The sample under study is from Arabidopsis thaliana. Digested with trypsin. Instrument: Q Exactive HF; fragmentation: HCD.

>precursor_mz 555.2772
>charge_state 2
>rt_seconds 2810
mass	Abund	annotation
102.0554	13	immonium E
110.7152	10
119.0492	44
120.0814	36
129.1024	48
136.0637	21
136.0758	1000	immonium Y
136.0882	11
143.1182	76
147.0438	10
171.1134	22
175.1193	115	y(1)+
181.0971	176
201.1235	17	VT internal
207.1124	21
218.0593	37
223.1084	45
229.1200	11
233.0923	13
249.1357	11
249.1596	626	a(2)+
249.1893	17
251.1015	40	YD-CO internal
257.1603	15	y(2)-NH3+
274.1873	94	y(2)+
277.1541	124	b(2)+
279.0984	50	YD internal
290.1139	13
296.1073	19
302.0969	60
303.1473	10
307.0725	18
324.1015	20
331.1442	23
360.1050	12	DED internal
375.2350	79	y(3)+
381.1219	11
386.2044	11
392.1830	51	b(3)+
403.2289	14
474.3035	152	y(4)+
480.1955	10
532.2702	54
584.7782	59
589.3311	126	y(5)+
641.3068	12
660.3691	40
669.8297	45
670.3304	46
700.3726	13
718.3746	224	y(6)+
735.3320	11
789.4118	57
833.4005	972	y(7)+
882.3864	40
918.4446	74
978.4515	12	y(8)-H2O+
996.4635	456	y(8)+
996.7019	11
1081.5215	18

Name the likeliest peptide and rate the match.
* IYDEDVTVR (confidence 99%)
Looks chimeric with: YC[Carbamidomethyl]GISYEEKEEVR (3+, m/z 554.59): b(2)+ 324.10, b(3)+ 381.12, y(3)+ 403.23, y(4)+ 532.27, y(5)+ 660.37, y(6)+ 789.41, y(8)+ 1081.52